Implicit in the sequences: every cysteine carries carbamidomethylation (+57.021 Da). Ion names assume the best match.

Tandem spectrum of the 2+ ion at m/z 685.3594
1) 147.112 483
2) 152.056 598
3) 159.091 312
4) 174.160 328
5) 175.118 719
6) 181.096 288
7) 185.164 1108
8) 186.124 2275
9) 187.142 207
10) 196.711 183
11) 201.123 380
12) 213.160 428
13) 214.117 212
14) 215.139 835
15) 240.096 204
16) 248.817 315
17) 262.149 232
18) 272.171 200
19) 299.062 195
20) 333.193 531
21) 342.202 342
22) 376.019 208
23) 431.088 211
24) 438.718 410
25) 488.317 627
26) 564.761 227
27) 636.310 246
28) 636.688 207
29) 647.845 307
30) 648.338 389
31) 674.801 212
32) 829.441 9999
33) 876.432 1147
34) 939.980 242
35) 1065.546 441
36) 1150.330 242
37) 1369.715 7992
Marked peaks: 175.118: y1, 262.149: y2, 488.317: y4, 829.441: y7, 181.096: a2, 1369.715: precursor, 333.193: internal-FGK, 342.202: internal-DLL
Best candidate: [Gln->pyro-Glu]-QPFGKPEDLLSR
How sure: probable, 90%
Mass error: +0.4 ppm; Backbone bonds with an ion: 4 of 11; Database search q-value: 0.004; Source protein: E3 ubiquitin-protein ligase hecd-1 (hecd-1, V6CLA2); Location: 1236-1247; Order not shown by the fragments: Q1-K5, P6-D8

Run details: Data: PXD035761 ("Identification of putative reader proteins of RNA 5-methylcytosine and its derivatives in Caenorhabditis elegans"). This one is from Caenorhabditis elegans. Whole-worm lysate pulldown with biotinylated modified RNA baits; TCEP reduction, iodoacetamide alkylation, Lys-C/trypsin digestion, C18 desalting; nano RP-LC (50 cm EASY-Spray C18, 4 h gradient) on Q Exactive, DDA top-15 HCD; MaxQuant, iBAQ. The sample: material: whole worm lysate, RNA bait pulldown; time: gravid adult; medium: NGM plates with E. coli HB101. Proteins were proteolysed with trypsin. Data were collected on Q Exactive. The software merged each recognised isotope cluster into one peak at charge 1.